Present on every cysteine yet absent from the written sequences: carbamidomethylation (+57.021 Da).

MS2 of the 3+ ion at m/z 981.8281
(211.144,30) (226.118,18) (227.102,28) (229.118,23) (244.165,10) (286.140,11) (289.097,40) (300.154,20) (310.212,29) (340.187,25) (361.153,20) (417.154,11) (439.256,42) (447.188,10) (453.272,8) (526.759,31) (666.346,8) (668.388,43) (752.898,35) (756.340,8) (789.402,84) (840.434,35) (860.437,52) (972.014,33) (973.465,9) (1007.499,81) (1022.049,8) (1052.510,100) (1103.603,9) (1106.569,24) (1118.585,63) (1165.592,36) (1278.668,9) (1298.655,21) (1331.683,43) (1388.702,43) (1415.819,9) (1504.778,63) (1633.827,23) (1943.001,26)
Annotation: y5 = 668.388 | y7 +GD = 840.434 | y9 +PD = 1052.510 | y9(2+) = 526.759 | y10 +L = 1165.592 | y11 +I = 1278.668 | y13 +PE = 1504.778 | y13(2+) = 752.898 | y14 +E = 1633.827 | y17 +PIV = 1943.001 | y17(2+) = 972.014 | b3 +SIC = 361.153 | int. N(deam)GI = 286.140 | int. IVP = 310.212 | int. PEI = 340.187 | int. CQQ = 417.154 | int. PIVE = 439.256 | int. PEIL = 453.272
First choice: SICQQN(deam)GIVPIVEPEILPDGDHDLKR 0.75 or SICQQ(deam)NGIVPIVEPEILPDGDHDLKR 0.10 or SICQ(deam)QNGIVPIVEPEILPDGDHDLKR 0.05

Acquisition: organism=Homo sapiens. Experimental condition: clinical group: rheumatoid arthritis; material: CD4+ T cells; treatment: tocilizumab; time: 4 months; method: LC-MS/MS Q Exactive. Fragment ions were generated by HCD.